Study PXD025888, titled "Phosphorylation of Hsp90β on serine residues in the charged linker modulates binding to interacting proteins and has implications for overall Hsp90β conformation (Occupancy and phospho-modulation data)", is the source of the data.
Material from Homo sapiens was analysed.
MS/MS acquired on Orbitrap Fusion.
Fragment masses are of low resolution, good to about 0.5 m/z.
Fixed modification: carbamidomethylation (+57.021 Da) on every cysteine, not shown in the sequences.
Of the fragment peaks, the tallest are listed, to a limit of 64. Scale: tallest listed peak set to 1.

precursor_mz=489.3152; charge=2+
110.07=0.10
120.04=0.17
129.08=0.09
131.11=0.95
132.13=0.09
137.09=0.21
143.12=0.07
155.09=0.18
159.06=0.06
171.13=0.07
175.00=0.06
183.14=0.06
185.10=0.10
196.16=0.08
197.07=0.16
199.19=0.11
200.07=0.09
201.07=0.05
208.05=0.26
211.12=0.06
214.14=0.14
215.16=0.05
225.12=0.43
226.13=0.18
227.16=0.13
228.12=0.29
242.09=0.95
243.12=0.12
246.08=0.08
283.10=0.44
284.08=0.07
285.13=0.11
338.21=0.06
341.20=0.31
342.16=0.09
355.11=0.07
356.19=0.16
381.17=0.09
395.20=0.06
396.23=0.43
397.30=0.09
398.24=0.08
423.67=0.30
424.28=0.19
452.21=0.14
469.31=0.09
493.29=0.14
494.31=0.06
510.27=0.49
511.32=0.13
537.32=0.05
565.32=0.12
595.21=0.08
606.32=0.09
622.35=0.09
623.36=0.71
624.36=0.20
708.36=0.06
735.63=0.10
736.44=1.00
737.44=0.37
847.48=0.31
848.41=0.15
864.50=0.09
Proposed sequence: LQILNLGAK(+8)
Chance of being right: 0.99
Mass error: -0.2 ppm
Protein match: AP-3 complex subunit beta-1 (AP3B1, O00203)
Protein's organism: Homo sapiens
Precursor neutral mass: 976.616 Da
Order not fixed by the main ion series: none
Peak labels:
736.44	y7
242.09	b2
623.36	y6
510.27	y5
283.10	y3
396.23	y4
225.12	b2-NH3
737.44	y7 M+1
847.48	y8-NH3
208.05	y2-H2O
137.09	y1-H2O
624.36	y6 M+1
155.09	y1
226.13	y2
848.41	y8-NH3 M+1
214.14	a2
493.29	y5-NH3
511.32	y5 M+1
565.32	b5-NH3
397.30	y4 M+1
864.50	y8
606.32	y6-NH3
355.11	b3
494.31	y5-NH3 M+1
338.21	b3-NH3